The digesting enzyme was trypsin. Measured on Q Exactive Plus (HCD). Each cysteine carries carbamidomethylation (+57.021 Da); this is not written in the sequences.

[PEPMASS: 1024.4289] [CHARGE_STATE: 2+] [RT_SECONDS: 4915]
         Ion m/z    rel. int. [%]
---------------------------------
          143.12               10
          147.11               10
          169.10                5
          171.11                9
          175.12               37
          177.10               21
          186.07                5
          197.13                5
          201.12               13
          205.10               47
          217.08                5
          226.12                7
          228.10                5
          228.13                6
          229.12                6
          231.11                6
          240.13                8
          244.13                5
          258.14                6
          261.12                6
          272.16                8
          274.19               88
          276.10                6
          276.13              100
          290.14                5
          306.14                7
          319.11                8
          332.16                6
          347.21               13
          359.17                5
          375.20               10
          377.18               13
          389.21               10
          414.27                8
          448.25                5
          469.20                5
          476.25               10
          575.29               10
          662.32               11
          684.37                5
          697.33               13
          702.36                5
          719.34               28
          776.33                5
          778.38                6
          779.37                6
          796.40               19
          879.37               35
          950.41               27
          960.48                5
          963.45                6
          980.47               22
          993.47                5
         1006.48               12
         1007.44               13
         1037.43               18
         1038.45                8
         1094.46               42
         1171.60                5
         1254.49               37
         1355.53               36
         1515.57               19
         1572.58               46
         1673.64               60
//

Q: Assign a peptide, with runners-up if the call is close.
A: GFAVTGCTCGSACGSWDVR, probability 99%

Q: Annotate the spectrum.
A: 175.12: y1, 274.19: y2, 389.21: y3, 575.29: y4, 662.32: y5, 719.34: y6, 879.37: y7, 950.41: y8, 1037.43: y9, 1094.46: y10, 1254.49: y11, 1355.53: y12, 1515.57: y13, 1572.58: y14, 1673.64: y15, 205.10: b2, 276.13: b3, 375.20: b4, 476.25: b5, 776.33: b8-H2O, 177.10: a2, 347.21: a4, 448.25: a5, 143.12: int(AV-CO), 171.11: int(AV), 201.12: int(VT), 240.13: int(VTG-H2O), 258.14: int(VTG), 272.16: int(AVT), 319.11: int(TGC)

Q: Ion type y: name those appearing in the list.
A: y1, y2, y3, y4, y5, y6, y7, y8, y9, y10, y11, y12, y13, y14 and y15.

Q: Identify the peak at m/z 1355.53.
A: The annotation at m/z 1355.53 is y12, which stands for the last 12 residues (TCGSACGSWDVR), charge 1+.

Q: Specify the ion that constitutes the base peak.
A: What appears at m/z 276.13 is b3, namely the first 3 residues (GFA), charge 1+.